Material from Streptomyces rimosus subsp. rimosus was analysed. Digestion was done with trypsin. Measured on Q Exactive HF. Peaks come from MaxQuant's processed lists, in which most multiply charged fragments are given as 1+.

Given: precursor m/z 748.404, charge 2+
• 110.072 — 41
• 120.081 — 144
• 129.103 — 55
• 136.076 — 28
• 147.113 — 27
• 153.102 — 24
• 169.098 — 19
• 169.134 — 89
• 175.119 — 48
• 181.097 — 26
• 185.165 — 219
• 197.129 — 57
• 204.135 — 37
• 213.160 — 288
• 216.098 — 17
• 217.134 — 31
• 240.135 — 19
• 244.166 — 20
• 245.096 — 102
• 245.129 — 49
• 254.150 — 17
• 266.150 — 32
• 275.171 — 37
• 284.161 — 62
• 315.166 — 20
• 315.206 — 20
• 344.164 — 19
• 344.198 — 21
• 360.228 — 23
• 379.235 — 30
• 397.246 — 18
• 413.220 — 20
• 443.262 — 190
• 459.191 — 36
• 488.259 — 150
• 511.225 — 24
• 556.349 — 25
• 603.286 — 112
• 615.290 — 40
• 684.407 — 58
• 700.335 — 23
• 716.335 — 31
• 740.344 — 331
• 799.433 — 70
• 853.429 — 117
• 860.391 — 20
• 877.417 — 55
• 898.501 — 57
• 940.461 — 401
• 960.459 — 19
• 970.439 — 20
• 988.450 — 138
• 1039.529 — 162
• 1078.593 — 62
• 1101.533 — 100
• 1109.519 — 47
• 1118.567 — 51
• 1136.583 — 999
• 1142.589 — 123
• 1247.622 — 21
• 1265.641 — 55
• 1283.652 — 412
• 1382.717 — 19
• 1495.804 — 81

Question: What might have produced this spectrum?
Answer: {"IVFPVSIHDAQNR": 0.99}

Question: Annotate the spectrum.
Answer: 175.119 = y1, 488.259 = y4, 603.286 = y5, 740.344 = y6, 853.429 = y7, 940.461 = y8, 1039.529 = y9, 1136.583 = y10, 1283.652 = y11, 1382.717 = y12, 213.160 = b2, 360.228 = b3, 556.349 = b5, 1118.567 = y10-18, 1265.641 = y11-18, 185.165 = a2, 1495.804 = p, 169.134 = internal PV-28, 197.129 = internal PV, 217.134 = internal FP-28, 245.129 = internal FP, 266.150 = internal PVS-18, 284.161 = internal PVS, 344.198 = internal VFP, 397.246 = internal PVSI, 110.072 = imm(H), 120.081 = imm(F)

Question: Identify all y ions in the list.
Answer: y1, y4, y5, y6, y7, y8, y9, y10, y11 and y12.

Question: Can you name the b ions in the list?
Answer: b2, b3 and b5.

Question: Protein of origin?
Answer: General stress protein 16U (yceD7, A0ABY3Z3W7), residues 105 to 117.